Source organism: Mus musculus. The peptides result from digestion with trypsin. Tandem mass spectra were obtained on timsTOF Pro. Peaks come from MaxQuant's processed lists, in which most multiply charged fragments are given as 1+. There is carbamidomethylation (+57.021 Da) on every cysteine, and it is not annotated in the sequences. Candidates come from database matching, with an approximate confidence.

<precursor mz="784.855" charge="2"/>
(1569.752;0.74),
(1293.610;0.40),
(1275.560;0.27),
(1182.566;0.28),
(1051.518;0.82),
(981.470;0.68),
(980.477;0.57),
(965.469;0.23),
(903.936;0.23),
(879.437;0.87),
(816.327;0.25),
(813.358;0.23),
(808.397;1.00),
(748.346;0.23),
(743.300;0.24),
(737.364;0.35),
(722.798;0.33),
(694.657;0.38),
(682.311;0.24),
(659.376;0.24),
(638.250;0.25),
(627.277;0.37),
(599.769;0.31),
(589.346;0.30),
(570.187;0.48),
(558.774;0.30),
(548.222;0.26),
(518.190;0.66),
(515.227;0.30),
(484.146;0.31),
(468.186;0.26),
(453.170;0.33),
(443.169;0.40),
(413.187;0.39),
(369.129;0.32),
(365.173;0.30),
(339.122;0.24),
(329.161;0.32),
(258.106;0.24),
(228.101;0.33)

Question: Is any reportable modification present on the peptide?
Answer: None.

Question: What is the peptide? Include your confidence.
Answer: EQEMATAASSSSLEK (near certain)

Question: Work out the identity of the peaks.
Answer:
737.364	y7
808.397	y8
879.437	y9
980.477	y10
1051.518	y11
1182.566	y12
258.106	b2
518.190	b4
1293.610	y13-H2O
743.300	b7-H2O
1275.560	b13-H2O

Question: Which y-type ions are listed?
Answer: y7, y8, y9, y10, y11 and y12.

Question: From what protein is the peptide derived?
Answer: Actin, cytoplasmic 2 (Actg1, P63260), residues 224 to 238 (other genes whose proteins hold it: 1).

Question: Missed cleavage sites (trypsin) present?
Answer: There are none.